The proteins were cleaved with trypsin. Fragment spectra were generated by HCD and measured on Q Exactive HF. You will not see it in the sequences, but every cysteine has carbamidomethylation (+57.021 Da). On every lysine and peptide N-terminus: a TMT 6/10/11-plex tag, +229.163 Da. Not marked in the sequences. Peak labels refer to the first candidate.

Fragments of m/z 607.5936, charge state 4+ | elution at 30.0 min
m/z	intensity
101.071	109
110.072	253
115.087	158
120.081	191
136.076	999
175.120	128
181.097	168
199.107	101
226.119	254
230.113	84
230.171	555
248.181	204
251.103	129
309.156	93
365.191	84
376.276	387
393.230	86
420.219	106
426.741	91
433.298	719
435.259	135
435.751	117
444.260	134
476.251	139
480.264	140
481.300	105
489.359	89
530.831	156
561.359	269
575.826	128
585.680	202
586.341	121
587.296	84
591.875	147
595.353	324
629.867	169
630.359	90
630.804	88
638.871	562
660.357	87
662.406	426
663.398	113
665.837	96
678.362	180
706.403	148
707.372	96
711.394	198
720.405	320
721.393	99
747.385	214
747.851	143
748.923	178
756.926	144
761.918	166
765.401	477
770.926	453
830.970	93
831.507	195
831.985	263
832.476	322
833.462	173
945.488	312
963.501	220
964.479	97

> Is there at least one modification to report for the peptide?
No.

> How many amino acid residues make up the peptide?
Its length is 15 residues.

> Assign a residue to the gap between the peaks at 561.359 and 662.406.
Observed 101.047, residue mass 101.048, matched to threonine (T).

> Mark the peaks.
{"y1": 376.28, "y2": 433.30, "y3": 561.36, "y4": 662.41, "y6++": 444.26, "b4++": 481.30, "b5++": 530.83, "b6++": 595.35, "b7++": 638.87, "b8++": 720.41, "b9++": 770.93, "y6-H2O++": 435.26, "y6-NH3++": 435.75, "b6-H2O++": 586.34, "b7-H2O++": 629.87, "b7-NH3++": 630.36, "b8-H2O++": 711.39, "b9-H2O++": 761.92, "int(TP-H2O)": 181.10, "int(TP)": 199.11, "int(PQ)": 226.12, "int(QT)": 230.11, "int(SY)": 251.10, "Imm-Q": 101.07, "Imm-Y": 136.08, "intact tag": 230.17}

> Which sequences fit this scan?
* KPYNVESYTPQTQGK	confident

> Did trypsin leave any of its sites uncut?
No, none.